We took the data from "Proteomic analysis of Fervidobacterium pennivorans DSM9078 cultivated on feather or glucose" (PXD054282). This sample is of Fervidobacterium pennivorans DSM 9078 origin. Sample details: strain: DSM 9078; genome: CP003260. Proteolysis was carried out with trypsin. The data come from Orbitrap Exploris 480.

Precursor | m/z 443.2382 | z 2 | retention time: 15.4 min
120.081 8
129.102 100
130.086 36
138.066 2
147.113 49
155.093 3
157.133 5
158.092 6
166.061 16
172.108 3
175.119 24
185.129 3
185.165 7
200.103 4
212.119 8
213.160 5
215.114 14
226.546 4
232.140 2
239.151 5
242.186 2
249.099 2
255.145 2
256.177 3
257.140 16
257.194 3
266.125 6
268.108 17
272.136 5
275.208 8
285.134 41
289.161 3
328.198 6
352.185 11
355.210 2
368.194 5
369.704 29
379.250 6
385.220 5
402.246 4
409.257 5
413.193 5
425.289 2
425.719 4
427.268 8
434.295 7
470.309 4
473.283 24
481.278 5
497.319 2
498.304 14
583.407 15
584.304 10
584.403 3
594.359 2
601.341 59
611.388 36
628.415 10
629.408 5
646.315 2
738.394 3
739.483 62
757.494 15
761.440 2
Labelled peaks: 601.341 -> y5; 285.134 -> b2; 369.704 -> y6++; 175.119 -> y1; 473.283 -> y4; 257.140 -> a2; 120.081 -> imm. F; 158.092 -> y1-NH3; 385.220 -> y3-NH3; 413.193 -> b3; 272.136 -> y2-NH3; 402.246 -> y3; 738.394 -> y6; 289.161 -> y2
Peptide call: FHQAINR (confidence 99%)
Mods: none
Mass error: +0.2 ppm
Share of listed intensity explained: 30%
Source protein: Oxidoreductase (Ferpe_1732, H9UE42)
Taxon: Fervidobacterium pennivorans
Precursor neutral mass: 884.462 Da
Order taken from the database: none